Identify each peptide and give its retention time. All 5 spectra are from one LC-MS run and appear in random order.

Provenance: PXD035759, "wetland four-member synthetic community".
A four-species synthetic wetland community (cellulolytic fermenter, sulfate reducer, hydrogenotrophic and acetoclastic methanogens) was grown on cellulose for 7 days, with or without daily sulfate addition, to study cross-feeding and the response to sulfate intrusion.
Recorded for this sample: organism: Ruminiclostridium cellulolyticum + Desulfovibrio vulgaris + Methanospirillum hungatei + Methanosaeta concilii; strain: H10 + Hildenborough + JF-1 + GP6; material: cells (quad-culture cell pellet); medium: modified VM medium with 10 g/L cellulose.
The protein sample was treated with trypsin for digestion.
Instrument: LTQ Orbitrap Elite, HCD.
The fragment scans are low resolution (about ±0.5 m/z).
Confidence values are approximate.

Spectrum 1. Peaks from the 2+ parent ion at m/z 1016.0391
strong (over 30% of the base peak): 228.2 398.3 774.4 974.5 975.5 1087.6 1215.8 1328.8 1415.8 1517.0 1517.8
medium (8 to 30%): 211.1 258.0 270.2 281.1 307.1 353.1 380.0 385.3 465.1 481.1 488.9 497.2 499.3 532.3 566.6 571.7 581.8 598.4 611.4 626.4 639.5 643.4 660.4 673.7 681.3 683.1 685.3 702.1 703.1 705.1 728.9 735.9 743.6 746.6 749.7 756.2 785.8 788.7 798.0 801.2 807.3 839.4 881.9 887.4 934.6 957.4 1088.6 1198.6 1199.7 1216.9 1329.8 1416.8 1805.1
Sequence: VQSTVTSLQISINQEQQK
ID confidence: 99%
Ion assignments:
974.5: y8
774.4: y6
1415.8: y12
1087.6: y9
1215.8: y10
398.3: b4-H2O
1517.0: y13
1328.8: y11
228.2: b2
1517.8: y13 isotope
975.5: y8 isotope
1088.6: y9 isotope
887.4: y7
598.4: b6-H2O
660.4: y5
1329.8: y11 isotope
1416.8: y12 isotope
385.3: y3-H2O
211.1: b2-NH3
1216.9: y10 isotope
532.3: y4
643.4: y5-NH3
RT: 33.2 min

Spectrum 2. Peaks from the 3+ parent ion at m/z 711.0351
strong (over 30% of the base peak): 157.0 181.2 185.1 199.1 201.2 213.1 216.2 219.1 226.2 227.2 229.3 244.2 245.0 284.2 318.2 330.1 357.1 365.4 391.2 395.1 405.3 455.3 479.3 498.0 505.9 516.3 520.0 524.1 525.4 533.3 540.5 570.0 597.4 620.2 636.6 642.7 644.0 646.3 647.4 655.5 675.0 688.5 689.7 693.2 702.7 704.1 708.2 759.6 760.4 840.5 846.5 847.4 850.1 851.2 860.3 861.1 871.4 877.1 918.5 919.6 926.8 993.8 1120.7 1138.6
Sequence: ALVEPEEVAEAFSILQSNGK
ID confidence: 99%
Ion assignments:
846.5: y8
405.3: y4
646.3: y6
284.2: b3
185.1: b2
759.6: y7
597.4: y11 2+
318.2: y3
533.3: y5
1138.6: b11
570.0: b11 2+
RT: 52.1 min

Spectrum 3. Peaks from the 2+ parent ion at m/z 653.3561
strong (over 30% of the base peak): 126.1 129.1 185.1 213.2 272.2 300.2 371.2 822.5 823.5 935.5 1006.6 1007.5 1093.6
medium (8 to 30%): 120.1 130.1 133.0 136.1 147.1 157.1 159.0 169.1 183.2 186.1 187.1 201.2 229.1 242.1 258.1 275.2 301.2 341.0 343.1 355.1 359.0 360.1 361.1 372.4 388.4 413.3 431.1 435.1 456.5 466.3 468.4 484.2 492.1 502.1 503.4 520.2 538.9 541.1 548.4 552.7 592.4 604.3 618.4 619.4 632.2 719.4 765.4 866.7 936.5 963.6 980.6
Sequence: ADIALGFDDLKK
ID confidence: 99%
Ion assignments:
822.5: y7
300.2: b3
935.5: y8
371.2: b4
1006.6: y9
129.1: y1-H2O
823.5: y7 isotope
272.2: a3
1007.5: y9 isotope
936.5: y8 isotope
147.1: y1
187.1: b2
388.4: y3
468.4: y8 2+
275.2: y2
765.4: y6
159.0: a2
503.4: y4
484.2: b5
120.1: immonium F
618.4: y5
372.4: b4 isotope
169.1: b2-H2O
466.3: b5-H2O
RT: 40.4 min

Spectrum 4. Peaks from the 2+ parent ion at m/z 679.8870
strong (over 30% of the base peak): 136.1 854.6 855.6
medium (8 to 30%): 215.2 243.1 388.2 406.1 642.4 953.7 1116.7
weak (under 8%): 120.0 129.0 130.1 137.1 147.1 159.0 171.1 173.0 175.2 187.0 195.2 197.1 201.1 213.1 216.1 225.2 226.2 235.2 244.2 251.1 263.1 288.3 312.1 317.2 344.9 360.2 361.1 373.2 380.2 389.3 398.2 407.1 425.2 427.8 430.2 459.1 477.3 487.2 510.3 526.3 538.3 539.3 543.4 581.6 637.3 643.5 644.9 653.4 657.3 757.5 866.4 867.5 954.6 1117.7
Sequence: EIYVPDVLIAAR
ID confidence: 99%
Ion assignments:
854.6: y8
136.1: immonium Y
855.6: y8 isotope
243.1: b2
215.2: a2
406.1: b3
1116.7: y10
642.4: y6
953.7: y9
388.2: b3-H2O
1117.7: y10 isotope
427.8: y8 2+
543.4: y5
757.5: y7
954.6: y9 isotope
407.1: b3 isotope
317.2: y3
643.5: y6 isotope
225.2: b2-H2O
175.2: y1
430.2: y4
389.3: b3-H2O isotope
487.2: b4-H2O
RT: 49.4 min

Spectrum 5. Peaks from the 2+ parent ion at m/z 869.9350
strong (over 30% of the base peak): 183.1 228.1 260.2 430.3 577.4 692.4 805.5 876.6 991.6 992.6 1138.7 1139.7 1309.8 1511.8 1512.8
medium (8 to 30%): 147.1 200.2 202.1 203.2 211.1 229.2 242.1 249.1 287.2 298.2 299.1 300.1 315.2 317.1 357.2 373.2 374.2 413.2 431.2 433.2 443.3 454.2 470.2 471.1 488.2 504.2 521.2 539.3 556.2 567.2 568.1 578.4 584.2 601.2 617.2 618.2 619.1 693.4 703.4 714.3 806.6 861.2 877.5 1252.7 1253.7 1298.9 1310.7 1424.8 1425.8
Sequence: LNSDGNFDAIDFGLLK
ID confidence: 99%
Ion assignments:
991.6: y9
692.4: y6
1138.7: y10
577.4: y5
876.6: y8
228.1: b2
430.3: b4 or y4
805.5: y7
1309.8: y12
1511.8: y14
1512.8: y14 isotope
260.2: y2
992.6: y9 isotope
1139.7: y10 isotope
211.1: b2-NH3
147.1: y1
877.5: y8 isotope
693.4: y6 isotope
1310.7: y12 isotope
1424.8: y13
861.2: p-H2O 2+
1252.7: y11
413.2: b4-NH3
1253.7: y11 isotope
584.2: b6-NH3
373.2: y3
315.2: b3
578.4: y5 isotope
200.2: a2
1425.8: y13 isotope
806.6: y7 isotope
287.2: a3
298.2: b3-NH3
470.2: b5-NH3
601.2: b6
RT: 51.0 min